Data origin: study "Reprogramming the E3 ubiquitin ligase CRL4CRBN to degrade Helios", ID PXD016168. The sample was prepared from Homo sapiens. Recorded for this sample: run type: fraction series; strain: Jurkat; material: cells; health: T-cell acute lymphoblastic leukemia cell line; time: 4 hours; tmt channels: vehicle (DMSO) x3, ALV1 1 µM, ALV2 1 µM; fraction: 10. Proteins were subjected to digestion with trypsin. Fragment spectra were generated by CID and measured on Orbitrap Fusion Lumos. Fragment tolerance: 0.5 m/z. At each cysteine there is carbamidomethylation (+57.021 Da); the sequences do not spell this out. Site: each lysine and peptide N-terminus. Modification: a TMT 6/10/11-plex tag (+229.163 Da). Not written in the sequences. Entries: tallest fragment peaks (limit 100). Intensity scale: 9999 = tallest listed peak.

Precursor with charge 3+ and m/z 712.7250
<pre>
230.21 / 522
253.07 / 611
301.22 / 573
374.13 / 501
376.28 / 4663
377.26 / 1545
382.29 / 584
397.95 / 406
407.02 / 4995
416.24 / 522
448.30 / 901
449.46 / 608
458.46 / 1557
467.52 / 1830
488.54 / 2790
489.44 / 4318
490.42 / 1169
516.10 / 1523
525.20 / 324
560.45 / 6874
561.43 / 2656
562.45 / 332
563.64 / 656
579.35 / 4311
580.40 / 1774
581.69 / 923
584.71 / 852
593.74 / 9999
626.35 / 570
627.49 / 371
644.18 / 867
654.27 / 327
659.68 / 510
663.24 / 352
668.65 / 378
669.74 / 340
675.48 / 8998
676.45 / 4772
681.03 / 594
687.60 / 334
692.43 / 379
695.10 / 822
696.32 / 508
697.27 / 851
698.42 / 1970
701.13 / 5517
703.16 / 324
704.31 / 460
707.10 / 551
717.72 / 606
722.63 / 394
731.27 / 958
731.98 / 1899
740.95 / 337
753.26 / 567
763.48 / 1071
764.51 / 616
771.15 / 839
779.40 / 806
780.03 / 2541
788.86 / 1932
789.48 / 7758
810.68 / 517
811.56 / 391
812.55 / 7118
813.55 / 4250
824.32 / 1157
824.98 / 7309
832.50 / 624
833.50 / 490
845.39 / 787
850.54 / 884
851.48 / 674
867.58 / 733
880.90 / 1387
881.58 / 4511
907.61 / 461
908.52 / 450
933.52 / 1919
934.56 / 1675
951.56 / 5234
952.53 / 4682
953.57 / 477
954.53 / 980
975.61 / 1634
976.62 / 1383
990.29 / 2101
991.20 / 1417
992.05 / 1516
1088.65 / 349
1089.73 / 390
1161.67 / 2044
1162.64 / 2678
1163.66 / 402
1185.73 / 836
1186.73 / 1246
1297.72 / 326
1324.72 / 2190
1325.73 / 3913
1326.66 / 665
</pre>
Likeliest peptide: FAMPSSTPLYHDAIK
Confidence: very high, 99%
Calculated mass: 2135.1491 Da | Mass error: +1.9 ppm | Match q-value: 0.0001 | Precursor neutral mass: 2135.153 Da | Order not fixed by the main ion series: F1-A2, P4-S5
Labelled peaks: 376.28 y1 +K, 489.44 y2 +I, 560.45 y3 +A, 675.48 y4 +D, 812.55 y5 +H, 407.02 y5++, 975.61 y6 +Y, 488.54 y6++, 1088.65 y7 +L, 1185.73 y8 +P, 593.74 y8++, 644.18 y9++ +T, 687.60 y10++ +S, 779.40 y12++ +PS, 448.30 b2 +FA, 579.35 b3 +M, 763.48 b5 +PS, 850.54 b6 +S, 951.56 b7 +T, 1161.67 b9 +PL, 1324.72 b10 +Y, 788.86 b12++ +HD, 824.32 b13++ +A, 832.50 b6-H2O, 933.52 b7-H2O, 467.52 b7-H2O++, 731.27 y11++ or b11++, 880.90 b14++ or y14++, 490.42 y2 iso1, 561.43 y3 iso1, 580.40 b3 iso1, 764.51 b5 iso1, 813.55 y5 iso1